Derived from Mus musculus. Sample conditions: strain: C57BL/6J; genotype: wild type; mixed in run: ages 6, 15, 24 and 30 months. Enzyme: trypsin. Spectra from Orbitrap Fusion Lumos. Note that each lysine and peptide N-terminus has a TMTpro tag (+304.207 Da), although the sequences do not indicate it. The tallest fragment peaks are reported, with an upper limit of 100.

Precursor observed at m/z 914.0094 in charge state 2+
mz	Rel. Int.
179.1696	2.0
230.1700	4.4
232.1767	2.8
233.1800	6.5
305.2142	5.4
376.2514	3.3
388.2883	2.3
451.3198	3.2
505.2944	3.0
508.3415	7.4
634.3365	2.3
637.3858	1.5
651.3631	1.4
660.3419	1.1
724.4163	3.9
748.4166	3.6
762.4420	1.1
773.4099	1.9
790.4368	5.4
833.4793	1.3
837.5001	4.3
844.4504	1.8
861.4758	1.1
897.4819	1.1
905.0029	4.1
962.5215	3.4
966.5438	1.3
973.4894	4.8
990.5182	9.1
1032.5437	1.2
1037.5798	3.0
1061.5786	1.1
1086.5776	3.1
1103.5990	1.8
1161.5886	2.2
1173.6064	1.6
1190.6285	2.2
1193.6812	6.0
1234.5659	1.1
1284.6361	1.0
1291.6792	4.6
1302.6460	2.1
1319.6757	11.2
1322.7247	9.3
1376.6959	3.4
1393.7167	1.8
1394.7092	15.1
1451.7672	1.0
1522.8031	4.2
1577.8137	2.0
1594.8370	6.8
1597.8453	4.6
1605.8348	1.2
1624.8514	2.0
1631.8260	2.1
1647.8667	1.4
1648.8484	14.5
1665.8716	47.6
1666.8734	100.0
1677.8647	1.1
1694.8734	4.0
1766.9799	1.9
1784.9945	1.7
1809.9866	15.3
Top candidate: AEERAELSEGK
Probability correct: 99%
PTMs: only the fixed ones | Theoretical neutral mass: 1826.0031 Da | Protein match: Tropomyosin alpha-1 chain (Tpm1, P58771) | Position in protein: 179-189 | Species: Mus musculus | Observed mass: 1826.004 Da
Peaks accounted for:
m/z 451.3198: y1
m/z 508.3415: y2
m/z 637.3858: y3
m/z 724.4163: y4
m/z 837.5001: y5
m/z 966.5438: y6
m/z 1037.5798: y7
m/z 1193.6812: y8
m/z 1322.7247: y9
m/z 1451.7672: y10
m/z 376.2514: b1
m/z 505.2944: b2
m/z 634.3365: b3
m/z 790.4368: b4
m/z 861.4758: b5
m/z 990.5182: b6
m/z 1103.5990: b7
m/z 1190.6285: b8
m/z 1319.6757: b9
m/z 660.3419: b9++
m/z 1376.6959: b10
m/z 773.4099: b4-NH3
m/z 844.4504: b5-NH3
m/z 973.4894: b6-NH3
m/z 1086.5776: b7-NH3
m/z 1173.6064: b8-NH3
m/z 1302.6460: b9-NH3
m/z 762.4420: a4
m/z 833.4793: a5
m/z 962.5215: a6
m/z 1291.6792: a9
m/z 905.0029: precursor-H2O++
m/z 305.2142: intact tag